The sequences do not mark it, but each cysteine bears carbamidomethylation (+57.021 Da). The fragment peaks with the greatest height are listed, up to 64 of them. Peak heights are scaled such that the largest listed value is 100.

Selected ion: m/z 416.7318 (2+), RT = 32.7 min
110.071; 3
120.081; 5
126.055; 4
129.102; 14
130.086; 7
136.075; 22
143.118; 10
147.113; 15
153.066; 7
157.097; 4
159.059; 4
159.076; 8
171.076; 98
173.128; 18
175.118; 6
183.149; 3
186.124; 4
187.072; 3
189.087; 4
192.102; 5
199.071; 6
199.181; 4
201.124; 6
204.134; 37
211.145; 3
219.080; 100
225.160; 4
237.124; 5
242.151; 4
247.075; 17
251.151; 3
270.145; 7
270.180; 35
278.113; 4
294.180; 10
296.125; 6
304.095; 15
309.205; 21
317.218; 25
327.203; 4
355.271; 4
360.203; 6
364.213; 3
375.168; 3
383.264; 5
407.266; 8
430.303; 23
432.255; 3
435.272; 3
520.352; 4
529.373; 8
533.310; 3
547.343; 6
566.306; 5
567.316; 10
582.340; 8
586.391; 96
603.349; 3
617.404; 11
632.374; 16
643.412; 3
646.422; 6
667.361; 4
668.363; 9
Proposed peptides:
1) DMGVLIGK (very strong)
PTMs: none | Formula: C36H65N9O11S | Theoretical neutral mass: 831.4524 Da | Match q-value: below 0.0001 | Neutral mass: 831.449 Da | Order not fixed by the main ion series: D1-M2
Ions assigned: y1-H2O at 129.102, y1-NH3 at 130.086, y1 at 147.113, int. GV at 157.097, y2-H2O at 186.124, y2 at 204.134, a2 at 219.080, b2 at 247.075, int. GVL at 270.180, b3 at 304.095, y3 at 317.218, int. GVLI at 383.264, y4 at 430.303, y5 at 529.373, y6 at 586.391

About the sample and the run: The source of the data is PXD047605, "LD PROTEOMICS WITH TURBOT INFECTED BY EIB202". Source species: Scophthalmus maximus. Sample details: material: liver lipid droplets; time: 48 hours post-injection; treatment: PBS injection (control). The peptides come from proteins digested with trypsin. Tandem mass spectra were obtained on Q Exactive HF by means of HCD fragmentation.